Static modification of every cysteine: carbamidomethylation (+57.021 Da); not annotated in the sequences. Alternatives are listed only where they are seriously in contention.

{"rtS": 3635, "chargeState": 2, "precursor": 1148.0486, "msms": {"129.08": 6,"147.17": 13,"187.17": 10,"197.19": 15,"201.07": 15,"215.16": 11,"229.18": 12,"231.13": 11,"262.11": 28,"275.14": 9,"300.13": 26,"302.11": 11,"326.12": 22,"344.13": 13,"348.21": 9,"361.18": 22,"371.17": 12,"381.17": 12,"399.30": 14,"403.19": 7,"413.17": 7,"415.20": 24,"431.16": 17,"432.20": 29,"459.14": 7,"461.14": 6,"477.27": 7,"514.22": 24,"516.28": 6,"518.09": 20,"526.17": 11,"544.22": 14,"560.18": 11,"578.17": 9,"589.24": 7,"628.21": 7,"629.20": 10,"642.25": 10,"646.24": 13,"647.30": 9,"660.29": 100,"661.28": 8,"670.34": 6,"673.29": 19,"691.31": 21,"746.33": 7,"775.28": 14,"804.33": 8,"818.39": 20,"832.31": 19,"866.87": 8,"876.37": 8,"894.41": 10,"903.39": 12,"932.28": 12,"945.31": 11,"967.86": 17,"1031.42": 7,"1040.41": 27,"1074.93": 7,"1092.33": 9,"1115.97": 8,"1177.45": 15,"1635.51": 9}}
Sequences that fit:
1) ITEAEFLWQHHQDPMAVDK	almost certain
Explained intensity: 57%
Bond coverage: 16 of 18
Annotation: y1-H2O at 129.08 | y1 at 147.17 | a2 at 187.17 | b2-H2O at 197.19 | b2 at 215.16 | y2 at 262.11 | b3-H2O at 326.12 | b3 at 344.13 | y3 at 361.18 | b4 at 415.20 | y4 at 432.20 | a5 at 516.28 | b5-H2O at 526.17 | b5 at 544.22 | y10^2+ at 589.24 | b10^2+ at 628.21 | y6-H2O at 642.25 | y6 at 660.29 | y6 isotope at 661.28 | b6-H2O at 673.29 | b6 at 691.31 | y12^2+ at 746.33 | y7 at 775.28 | b7 at 804.33 | b13^2+ at 818.39 | b14^2+ at 866.87 | y14^2+ at 876.37 | y8 at 903.39 | y9 at 1040.41 | b18^2+ at 1074.93 | y10 at 1177.45

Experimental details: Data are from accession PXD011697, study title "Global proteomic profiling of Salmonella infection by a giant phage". The sample was taken from Salmonella phage SPN3US. Conditions of this sample: material: cells; medium: M9CA medium with glucose. The digest was prepared with trypsin. The instrument was Orbitrap Fusion Lumos. Fragments were measured at unit resolution, so match them within 0.5 m/z.